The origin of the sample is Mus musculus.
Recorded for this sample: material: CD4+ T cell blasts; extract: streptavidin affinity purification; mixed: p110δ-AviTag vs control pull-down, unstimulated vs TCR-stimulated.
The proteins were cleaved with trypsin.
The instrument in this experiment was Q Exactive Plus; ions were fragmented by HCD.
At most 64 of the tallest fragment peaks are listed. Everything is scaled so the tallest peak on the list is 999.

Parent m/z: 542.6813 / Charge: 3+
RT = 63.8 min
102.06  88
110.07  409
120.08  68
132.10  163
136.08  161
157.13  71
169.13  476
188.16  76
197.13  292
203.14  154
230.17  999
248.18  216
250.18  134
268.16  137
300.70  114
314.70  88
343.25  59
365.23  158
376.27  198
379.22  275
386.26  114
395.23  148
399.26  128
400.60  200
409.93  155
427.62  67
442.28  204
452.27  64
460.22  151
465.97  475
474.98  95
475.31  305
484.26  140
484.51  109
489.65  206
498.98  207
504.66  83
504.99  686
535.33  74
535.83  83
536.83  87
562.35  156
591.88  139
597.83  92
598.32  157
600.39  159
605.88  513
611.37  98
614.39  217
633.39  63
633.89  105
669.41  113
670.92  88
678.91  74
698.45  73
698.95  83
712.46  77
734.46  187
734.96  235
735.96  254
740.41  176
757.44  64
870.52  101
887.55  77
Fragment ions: 132.10 y1 +L | 203.14 y2 +A | 399.26 y4 +PV | 343.25 b1 +(tmt)-L | 250.18 b2 2+ +R | 314.70 b3 2+ +E | 757.44 b4 +E | 379.22 b4 2+ | 870.52 b5 +L | 614.39 b6 2+ +K(tmt) | 712.46 b8 2+ +PV | 633.39 y9-H2O 2+ | 611.37 b3-NH3 | 740.41 b4-NH3 | 605.88 b6-NH3 2+ | 268.16 internal-PVA | 102.06 imm(E) | 230.17 whole tag
Best match: (tmt)-LREELK(tmt)PVAL, 99%
Modified residues: a TMT 6/10/11-plex tag on the N-terminus and a TMT 6/10/11-plex tag on K6; Error: -3.7 ppm; Intensity explained: 31%; Cleavages seen: 8 of 9; Protein's organism: Mus musculus; Neutral mass: 1625.022 Da; Cleavage: one end was not made by the enzyme